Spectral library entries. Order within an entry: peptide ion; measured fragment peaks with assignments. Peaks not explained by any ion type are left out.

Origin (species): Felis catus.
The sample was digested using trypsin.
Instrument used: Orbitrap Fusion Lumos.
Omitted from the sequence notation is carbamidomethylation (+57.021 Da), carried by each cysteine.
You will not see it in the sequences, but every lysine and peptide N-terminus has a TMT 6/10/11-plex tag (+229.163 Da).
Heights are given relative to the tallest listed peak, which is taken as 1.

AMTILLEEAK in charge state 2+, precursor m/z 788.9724
102.05 : 0.100 = immonium E
230.17 : 1.000 = intact tag
301.21 : 0.217 = b1
376.27 : 0.853 = y1
432.25 : 0.121 = b2
447.31 : 0.334 = y2
533.29 : 0.226 = b3
576.35 : 0.132 = y3
646.38 : 0.239 = b4
705.39 : 0.204 = y4
759.46 : 0.411 = b5
818.48 : 0.230 = y5
872.55 : 0.165 = b6
931.56 : 0.218 = y6
1044.65 : 0.134 = y7
1130.63 : 0.120 = b8
1276.74 : 0.121 = y9
Probability: 99%

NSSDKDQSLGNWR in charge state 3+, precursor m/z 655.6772
158.09 : 0.107 = y1-NH3
159.09 : 0.244 = immonium W
175.12 : 0.374 = y1
230.17 : 0.769 = intact tag
344.17 : 0.131 = y2-NH3
344.21 : 0.200 = b1
361.19 : 0.112 = y2
495.78 : 0.086 = b5(2+)
532.26 : 0.134 = y4
553.30 : 1.000 = b6(2+)
617.33 : 0.280 = b7(2+)
633.30 : 0.576 = b4
649.67 : 0.178 = precursor-H2O(3+)
650.00 : 0.528 = precursor-NH3(3+)
660.84 : 0.256 = b8(2+)
666.86 : 0.885 = y9(2+)
717.38 : 0.209 = b9(2+)
732.38 : 0.171 = y6
745.89 : 0.246 = b10(2+)
802.91 : 0.563 = b11(2+)
811.41 : 0.184 = y12(2+)
843.41 : 0.096 = y7-NH3
860.43 : 0.714 = y7
975.46 : 0.136 = y8
Probability: 99%

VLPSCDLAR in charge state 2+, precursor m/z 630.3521
112.09 : 0.044 = immonium R-NH3
133.04 : 0.054 = immonium C(cam)
158.09 : 0.113 = y1-NH3
175.12 : 0.480 = y1
229.13 : 0.121 = y2-NH3
230.17 : 0.807 = intact tag
246.16 : 0.047 = y2
276.06 : 0.058 = internal CD
301.24 : 0.446 = a1
329.24 : 0.809 = b1
342.21 : 0.046 = y3-NH3
359.24 : 0.849 = y3
414.33 : 0.104 = a2
442.32 : 0.917 = b2
460.15 : 0.197 = internal PSCD
474.27 : 0.038 = y4
573.23 : 0.086 = internal PSCDL
621.35 : 0.089 = precursor-H2O(2+)
626.40 : 0.135 = b4
644.27 : 0.061 = internal PSCDLA
721.33 : 0.049 = y6
786.43 : 0.075 = b5
800.37 : 0.046 = y7-H2O
801.35 : 0.088 = y7-NH3
818.38 : 0.916 = y7
901.46 : 1.000 = b6
913.45 : 0.044 = y8-H2O
914.44 : 0.058 = y8-NH3
931.46 : 0.658 = y8
1014.54 : 0.224 = b7
Probability: 99%

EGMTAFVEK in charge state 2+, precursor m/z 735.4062
120.08 : 0.077 = immonium F
230.17 : 1.000 = intact tag
331.22 : 0.202 = a1
359.21 : 0.291 = b1
376.27 : 0.707 = y1
416.23 : 0.170 = b2
487.31 : 0.111 = y2-H2O
505.32 : 0.320 = y2
519.28 : 0.167 = a3
547.27 : 0.310 = b3
604.39 : 0.275 = y3
620.33 : 0.078 = a4
648.32 : 0.375 = b4
691.36 : 0.091 = a5
719.36 : 0.469 = b5
726.40 : 0.312 = precursor-H2O(2+)
751.45 : 0.301 = y4
838.43 : 0.108 = a6
866.43 : 0.435 = b6
923.53 : 0.241 = y6
937.50 : 0.092 = a7
965.49 : 0.299 = b7
1094.53 : 0.266 = b8
1111.60 : 0.296 = y8
Probability: 99%